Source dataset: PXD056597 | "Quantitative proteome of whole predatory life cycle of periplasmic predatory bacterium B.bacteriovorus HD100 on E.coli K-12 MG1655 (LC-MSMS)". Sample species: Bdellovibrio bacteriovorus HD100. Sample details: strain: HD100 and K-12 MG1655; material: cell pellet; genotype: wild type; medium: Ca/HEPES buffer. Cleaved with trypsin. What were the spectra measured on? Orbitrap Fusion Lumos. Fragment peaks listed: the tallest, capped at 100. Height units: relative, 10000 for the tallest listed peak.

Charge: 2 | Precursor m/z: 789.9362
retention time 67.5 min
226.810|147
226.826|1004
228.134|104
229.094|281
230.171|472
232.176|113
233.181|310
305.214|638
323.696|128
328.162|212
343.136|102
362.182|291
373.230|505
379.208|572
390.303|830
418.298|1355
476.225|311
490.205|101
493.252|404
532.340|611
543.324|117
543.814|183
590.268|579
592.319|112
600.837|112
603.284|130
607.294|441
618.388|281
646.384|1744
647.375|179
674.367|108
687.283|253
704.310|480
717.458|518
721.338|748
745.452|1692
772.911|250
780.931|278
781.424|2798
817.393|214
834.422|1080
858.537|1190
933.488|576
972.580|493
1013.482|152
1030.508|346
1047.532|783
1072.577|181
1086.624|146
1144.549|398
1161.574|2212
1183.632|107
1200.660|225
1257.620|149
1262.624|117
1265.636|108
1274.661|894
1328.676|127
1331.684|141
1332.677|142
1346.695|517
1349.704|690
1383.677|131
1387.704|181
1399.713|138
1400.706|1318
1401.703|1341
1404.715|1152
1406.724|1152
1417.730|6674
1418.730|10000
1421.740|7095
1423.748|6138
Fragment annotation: 379.208 y3 | 493.252 y4 | 607.294 y5 | 721.338 y6 | 834.422 y7 | 933.488 y8 | 1047.532 y9 | 1161.574 y10 | 418.298 b1 | 532.340 b2 | 646.384 b3 | 745.452 b4 | 858.537 b5 | 972.580 b6 | 1086.624 b7 | 1200.660 b8 | 362.182 y3-NH3 | 476.225 y4-NH3 | 590.268 y5-NH3 | 704.310 y6-NH3 | 817.393 y7-NH3 | 1030.508 y9-NH3 | 1144.549 y10-NH3 | 1183.632 b8-NH3 | 390.303 a1 | 618.388 a3 | 717.458 a4 | 780.931 precursor-H2O²⁺ | 781.424 precursor-NH3²⁺ | 328.162 internal NNV | 343.136 internal NNN | 490.205 internal NNNF | 305.214 tag ion
Interpretation: (tmtpro)-LNNVLNNNFGR (firm, 99%)
Calculated monoisotopic mass: 1577.8599 Da | Error: -1.3 ppm | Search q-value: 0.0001 | Source protein: Asparagine--tRNA ligase (asnS, Q6MP15) | Residues whose order the peaks leave open: F9-R11